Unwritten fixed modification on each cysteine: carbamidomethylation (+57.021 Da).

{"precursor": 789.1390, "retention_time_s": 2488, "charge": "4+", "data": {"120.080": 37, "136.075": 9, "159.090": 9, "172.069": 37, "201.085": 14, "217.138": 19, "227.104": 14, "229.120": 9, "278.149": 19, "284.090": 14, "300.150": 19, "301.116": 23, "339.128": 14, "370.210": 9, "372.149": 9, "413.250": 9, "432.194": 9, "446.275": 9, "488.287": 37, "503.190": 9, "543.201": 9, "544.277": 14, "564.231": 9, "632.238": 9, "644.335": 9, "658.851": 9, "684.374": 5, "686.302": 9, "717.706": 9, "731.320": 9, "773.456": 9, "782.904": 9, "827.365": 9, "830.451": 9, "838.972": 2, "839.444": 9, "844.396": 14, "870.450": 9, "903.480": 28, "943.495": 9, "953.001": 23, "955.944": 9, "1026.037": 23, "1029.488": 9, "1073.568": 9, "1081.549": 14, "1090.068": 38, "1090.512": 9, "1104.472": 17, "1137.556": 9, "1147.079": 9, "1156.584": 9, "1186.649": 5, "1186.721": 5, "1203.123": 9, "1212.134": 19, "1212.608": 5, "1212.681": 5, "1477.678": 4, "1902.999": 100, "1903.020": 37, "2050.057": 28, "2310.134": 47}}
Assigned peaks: imm. F = 120.080 | b2 = 172.069 | int. AE = 201.085 | int. PE = 227.104 | int. EV = 229.120 | y2 = 278.149 | b3-NH3 = 284.090 | b3 = 301.116 | y4 = 488.287 | b5 = 503.190 | b6 = 632.238 | b8-NH3 = 827.365 | y14-NH3++ = 830.451 | y14++ = 838.972 | b8 = 844.396 | y15++ = 903.480 | y16-NH3++ = 943.495 | y9 = 1073.568 | y18-NH3++ = 1081.549 | y18++ = 1090.068 | b10 = 1104.472 | y19-NH3++ = 1147.079 | y10 = 1186.649 | y20-H2O++ = 1203.123 | y20++ = 1212.134 | y16 = 1902.999 | y17 = 2050.057 | y19 = 2310.134
Best match: GNEMAEVLMEFPELFTEIDGRKEPIMK (confidence 0.99)
Modified residues: none | Explained intensity: 60% | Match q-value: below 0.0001

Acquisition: The proteins were cleaved with trypsin. Acquired on TripleTOF 6600+.